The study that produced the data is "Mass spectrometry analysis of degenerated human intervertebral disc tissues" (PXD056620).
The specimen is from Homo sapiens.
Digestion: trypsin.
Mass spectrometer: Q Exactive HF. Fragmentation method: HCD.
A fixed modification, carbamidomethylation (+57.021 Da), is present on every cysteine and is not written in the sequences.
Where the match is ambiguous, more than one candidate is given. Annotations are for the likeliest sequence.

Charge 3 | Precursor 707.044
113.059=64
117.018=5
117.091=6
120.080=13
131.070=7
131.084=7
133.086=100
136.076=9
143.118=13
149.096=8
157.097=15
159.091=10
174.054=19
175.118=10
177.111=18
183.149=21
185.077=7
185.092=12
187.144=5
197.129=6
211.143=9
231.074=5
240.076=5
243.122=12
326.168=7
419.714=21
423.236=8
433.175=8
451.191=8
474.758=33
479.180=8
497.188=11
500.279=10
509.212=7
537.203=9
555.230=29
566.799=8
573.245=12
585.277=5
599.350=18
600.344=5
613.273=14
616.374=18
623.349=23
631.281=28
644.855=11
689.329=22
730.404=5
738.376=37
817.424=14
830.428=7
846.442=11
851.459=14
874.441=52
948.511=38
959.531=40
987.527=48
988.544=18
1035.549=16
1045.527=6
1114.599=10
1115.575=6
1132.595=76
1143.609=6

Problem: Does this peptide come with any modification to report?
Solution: Yes (dioxidation on W6).

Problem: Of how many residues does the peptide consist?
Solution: A total of 18 residues.

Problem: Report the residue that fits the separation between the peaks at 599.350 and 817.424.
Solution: Peak-to-peak difference 218.074; matches tryptophan (W) with dioxidation, residue mass 218.069.

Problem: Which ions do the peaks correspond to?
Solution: {"imm(F)": 120.080, "imm(W)": 159.091, "y1+": 175.118, "int PID": 326.168, "y3+": 423.236, "y8++": 474.758, "b4+": 500.279, "y10++": 566.799, "b5+": 599.350, "y5+": 623.349, "y6+": 738.376, "b6+": 817.424, "a7+": 846.442, "y7+": 851.459, "b7+": 874.441, "y8+": 948.511, "a8+": 959.531, "b8+": 987.527, "y9+": 1035.549, "y10-H2O+": 1114.599, "y10-NH3+": 1115.575, "y10+": 1132.595}

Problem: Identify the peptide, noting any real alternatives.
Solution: RITEVW[+31.9898]GIPSPIDTVFTR
Confidence: 90%

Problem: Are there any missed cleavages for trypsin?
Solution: 1 altogether: after R1.

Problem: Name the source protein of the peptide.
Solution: Proteoglycan 4 (PRG4, Q92954), residues 1184 to 1201.